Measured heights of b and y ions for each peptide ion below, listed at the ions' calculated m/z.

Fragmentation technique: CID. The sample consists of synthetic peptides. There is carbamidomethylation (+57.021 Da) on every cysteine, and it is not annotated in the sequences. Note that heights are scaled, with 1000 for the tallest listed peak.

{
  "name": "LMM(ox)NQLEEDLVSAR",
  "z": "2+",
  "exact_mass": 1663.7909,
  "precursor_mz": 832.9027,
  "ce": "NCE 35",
  "data": [[918.4527,1000,"y8"],[333.1881,930,"y3"],[1031.5367,860,"y9"],[710.8405,680,"y12²⁺"],[789.4101,650,"y7"],[1332.6174,640,"b11"],[1273.6383,390,"y11"],[660.3675,330,"y6"],[432.2565,310,"y4"],[545.3406,310,"y5"],[747.3528,290,"b6"],[1233.5490,240,"b10"],[634.2687,230,"b5"],[776.3607,190,"y13²⁺"],[1120.4650,160,"b9"],[1159.5953,160,"y10"],[876.3954,130,"b7"],[392.1672,100,"b3"],[1420.6737,100,"y12"],[1005.4380,90,"b8"],[506.2101,80,"b4"],[1419.6494,60,"b12"],[246.1561,50,"y2"],[1490.6865,50,"b13"],[245.1318,20,"b2"],[637.3228,20,"y11²⁺"],[459.7300,10,"y8²⁺"],[516.2720,10,"y9²⁺"]]
}

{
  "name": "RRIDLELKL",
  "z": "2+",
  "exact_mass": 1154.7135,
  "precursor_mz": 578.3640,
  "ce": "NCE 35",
  "data": [[512.8167,1000,"b8²⁺"],[541.3205,270,"b4"],[615.4076,220,"y5"],[392.2272,200,"b6²⁺"],[271.1639,80,"b4²⁺"],[448.7693,80,"b7²⁺"],[373.2809,60,"y3"],[783.4471,60,"b6"],[260.1969,50,"y2"],[313.2095,30,"b2"],[502.3235,30,"y4"],[654.4045,30,"b5"],[426.2935,20,"b3"],[500.3135,20,"y8²⁺"],[896.5312,20,"b7"],[327.7059,10,"b5²⁺"]]
}

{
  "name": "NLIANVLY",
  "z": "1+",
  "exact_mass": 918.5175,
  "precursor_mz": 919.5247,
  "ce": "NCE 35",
  "data": [[625.3668,1000,"b6"],[738.4509,521,"b7"],[579.3137,64,"y5"],[341.2183,53,"b3"],[526.2984,53,"b5"],[692.3978,43,"y6"],[508.2766,32,"y4"],[412.2554,21,"b4"]]
}

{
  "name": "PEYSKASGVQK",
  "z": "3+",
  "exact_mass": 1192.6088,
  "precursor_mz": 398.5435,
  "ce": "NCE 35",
  "data": [[484.2640,1000,"y9²⁺"],[548.7853,730,"y10²⁺"],[518.2933,440,"y5"],[589.3304,270,"y6"],[227.1026,250,"b2"],[431.2613,220,"y4"],[390.1660,200,"b3"],[338.6687,180,"b6²⁺"],[605.2930,140,"b5"],[524.2589,130,"b10²⁺"],[460.2296,120,"b9²⁺"],[382.1847,110,"b7²⁺"],[477.1980,100,"b4"],[295.1689,90,"y6²⁺"],[359.2163,90,"y7²⁺"],[147.1128,70,"y1"],[303.1501,70,"b5²⁺"],[374.2398,70,"y3"],[216.1343,30,"y4²⁺"],[259.6503,30,"y5²⁺"],[275.1714,30,"y2"],[402.7323,30,"y8²⁺"],[717.4254,30,"y7"],[804.4574,30,"y8"],[919.4520,30,"b9"],[410.6954,20,"b8²⁺"],[676.3301,20,"b6"]]
}

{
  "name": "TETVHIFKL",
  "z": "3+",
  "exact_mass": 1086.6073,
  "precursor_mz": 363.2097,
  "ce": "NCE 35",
  "data": [[429.2658,1000,"y7²⁺"],[231.0975,256,"b2"],[493.7871,256,"y8²⁺"],[329.2078,122,"y5²⁺"],[284.6399,61,"b5²⁺"],[520.3494,61,"y4"],[407.2653,49,"y3"],[478.7636,49,"b8²⁺"],[378.7420,37,"y6²⁺"],[657.4083,37,"y5"],[204.1363,24,"y3²⁺"],[260.1969,24,"y2"],[341.1819,24,"b6²⁺"],[132.1019,12,"y1"],[332.1452,12,"b3"],[568.2725,12,"b5"]]
}

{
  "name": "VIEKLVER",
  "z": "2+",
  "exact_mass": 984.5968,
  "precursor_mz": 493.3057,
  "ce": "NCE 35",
  "data": [[773.4516,1000,"y6"],[516.3140,520,"y4"],[644.4090,420,"y5"],[443.7715,410,"y7²⁺"],[403.2299,280,"y3"],[387.2294,250,"y6²⁺"],[213.1598,170,"b2"],[583.3813,100,"b5"],[304.1616,90,"y2"],[175.1190,80,"y1"],[470.2973,80,"b4"],[811.4924,80,"b7"],[342.2024,70,"b3"],[322.7081,40,"y5²⁺"],[682.4498,40,"b6"],[258.6606,30,"y4²⁺"],[886.5356,30,"y7"]]
}

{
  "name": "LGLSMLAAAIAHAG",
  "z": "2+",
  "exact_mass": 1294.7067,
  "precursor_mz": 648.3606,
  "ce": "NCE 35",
  "data": [[610.3307,1000,"y7"],[575.3260,610,"b12²⁺"],[681.3679,460,"y8"],[468.2565,420,"y5"],[539.2936,370,"y6"],[794.4519,350,"y9"],[1012.5244,310,"y11"],[828.4648,300,"b9"],[591.8186,200,"y13²⁺"],[925.4924,190,"y10"],[615.3535,180,"b6"],[686.3906,150,"b7"],[355.1725,140,"y4"],[757.4277,140,"b8"],[941.5488,140,"b10"],[284.1353,130,"y3"],[502.2694,120,"b5"],[371.2289,90,"b4"],[563.3079,60,"y12²⁺"],[1149.6449,30,"b12"],[1125.6085,20,"y12"],[1182.6300,20,"y13"],[463.2498,10,"y10²⁺"],[506.7658,10,"y11²⁺"]]
}

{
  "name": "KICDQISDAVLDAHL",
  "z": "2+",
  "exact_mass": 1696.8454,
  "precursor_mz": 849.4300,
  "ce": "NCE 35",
  "data": [[783.8827,1000,"b14²⁺"],[758.3865,600,"b6"],[517.2439,550,"b4"],[940.4734,550,"y9"],[1429.6991,550,"b13"],[960.4455,500,"b8"],[1181.6161,450,"y11"],[1358.6620,450,"b12"],[738.4145,400,"y7"],[785.3825,400,"y14²⁺"],[568.3090,350,"y5"],[1130.5510,350,"b10"],[645.3025,300,"b5"],[667.3774,250,"y6"],[1053.5575,250,"y10"],[1243.6351,250,"b11"],[340.1979,200,"y3"],[1456.6737,200,"y13"],[269.1608,150,"y2"],[455.2249,150,"y4"],[1031.4827,150,"b9"],[1296.6431,150,"y12"],[679.8347,100,"b12²⁺"],[728.8405,100,"y13²⁺"]]
}

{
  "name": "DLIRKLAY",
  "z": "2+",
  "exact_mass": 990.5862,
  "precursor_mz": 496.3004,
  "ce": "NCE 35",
  "data": [[438.7869,1000,"y7²⁺"],[405.7634,480,"b7²⁺"],[739.4825,390,"b6"],[182.0812,290,"y1"],[382.2449,250,"y6²⁺"],[626.3984,220,"b5"],[810.5196,210,"b7"],[253.1183,200,"y2"],[650.3984,180,"y5"],[763.4825,180,"y6"],[370.2449,150,"b6²⁺"],[229.1183,140,"b2"],[342.2024,30,"b3"],[366.2024,30,"y3"],[325.7029,20,"y5²⁺"],[313.7029,10,"b5²⁺"]]
}

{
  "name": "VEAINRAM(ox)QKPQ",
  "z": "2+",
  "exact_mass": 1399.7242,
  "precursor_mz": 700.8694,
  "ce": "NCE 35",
  "data": [[1157.6095,1000,"b10"],[683.3835,660,"b6"],[586.8138,550,"y10²⁺"],[244.1292,470,"y2"],[627.8348,410,"b11²⁺"],[651.3351,210,"y11²⁺"],[1029.5146,210,"b9"],[901.4560,140,"b8"],[754.4206,90,"b7"],[372.2242,70,"y3"],[647.3181,70,"y5"],[229.1183,50,"b2"],[300.1554,50,"b3"],[551.2953,50,"y9²⁺"],[500.2827,40,"y4"],[527.2824,40,"b5"],[579.3084,40,"b10²⁺"],[988.4993,40,"y8"],[515.2609,30,"b9²⁺"],[718.3552,30,"y6"],[874.4564,30,"y7"],[342.1954,20,"b6²⁺"],[413.2395,20,"b4"],[494.7533,20,"y8²⁺"],[1172.6205,20,"y10"],[451.2317,10,"b8²⁺"]]
}